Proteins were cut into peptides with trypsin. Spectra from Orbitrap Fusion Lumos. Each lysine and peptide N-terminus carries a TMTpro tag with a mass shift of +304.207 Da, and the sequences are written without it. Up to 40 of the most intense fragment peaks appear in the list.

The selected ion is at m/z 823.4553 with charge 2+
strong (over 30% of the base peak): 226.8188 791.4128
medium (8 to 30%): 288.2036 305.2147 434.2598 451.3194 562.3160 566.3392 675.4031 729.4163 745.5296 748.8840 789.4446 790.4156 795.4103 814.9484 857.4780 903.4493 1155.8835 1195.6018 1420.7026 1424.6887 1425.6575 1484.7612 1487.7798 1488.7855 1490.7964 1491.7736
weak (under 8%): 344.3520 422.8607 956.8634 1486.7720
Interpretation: EQINQYN[Deamidated]K, 99%
Modified residues: deamidation on N7
Monoisotopic mass: 1644.8968 Da
Share of listed intensity explained: 32%
Bond coverage: 7 of 7
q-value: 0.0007
Protein: ATP synthase subunit alpha (atpA, Q6MGM5)
Ions assigned:
y1	451.3194
b7	1195.6018
b1	434.2598
b2	562.3160
whole tag	305.2147
y3	729.4163
y2	566.3392
b3	675.4031
b4	789.4446
p-NH3^2+	814.9484
y4	857.4780